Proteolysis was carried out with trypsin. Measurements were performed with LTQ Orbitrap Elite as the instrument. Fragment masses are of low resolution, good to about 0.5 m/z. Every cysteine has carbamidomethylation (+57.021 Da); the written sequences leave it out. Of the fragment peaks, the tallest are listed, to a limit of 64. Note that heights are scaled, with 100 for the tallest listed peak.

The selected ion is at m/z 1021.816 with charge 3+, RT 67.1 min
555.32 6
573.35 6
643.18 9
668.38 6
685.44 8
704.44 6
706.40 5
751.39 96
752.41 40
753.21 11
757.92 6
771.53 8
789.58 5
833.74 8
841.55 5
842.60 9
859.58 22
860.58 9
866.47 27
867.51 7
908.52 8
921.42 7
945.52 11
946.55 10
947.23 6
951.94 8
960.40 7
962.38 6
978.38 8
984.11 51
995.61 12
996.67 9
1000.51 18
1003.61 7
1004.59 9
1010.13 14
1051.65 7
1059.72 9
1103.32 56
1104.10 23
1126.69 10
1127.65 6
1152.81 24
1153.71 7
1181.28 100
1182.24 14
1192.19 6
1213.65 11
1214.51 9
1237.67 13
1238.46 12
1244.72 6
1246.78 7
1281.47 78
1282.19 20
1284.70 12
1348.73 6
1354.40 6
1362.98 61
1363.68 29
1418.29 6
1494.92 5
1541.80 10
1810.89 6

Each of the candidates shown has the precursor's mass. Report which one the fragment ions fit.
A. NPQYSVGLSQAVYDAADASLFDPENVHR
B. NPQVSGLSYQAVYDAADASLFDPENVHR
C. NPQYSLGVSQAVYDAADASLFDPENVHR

Candidate C.

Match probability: 99%
Peak annotations:
mz,ion
643.18,y11^2
685.44,b6-18
704.44,b13^2
751.39,y6
752.41,y6 13C
771.53,y14^2
841.55,b8-18
859.58,b8
860.58,b8 13C
866.47,y7
867.51,y7 13C
984.11,y27^3
995.61,y18^2 or y8-18
1059.72,y19^2
1103.32,y20^2
1126.69,y9
1152.81,y21^2
1181.28,y22^2
1213.65,y10
1214.51,y10 13C
1237.67,y23^2
1244.72,b12
1281.47,y24^2
1284.70,y11
1362.98,y25^2
1541.80,y14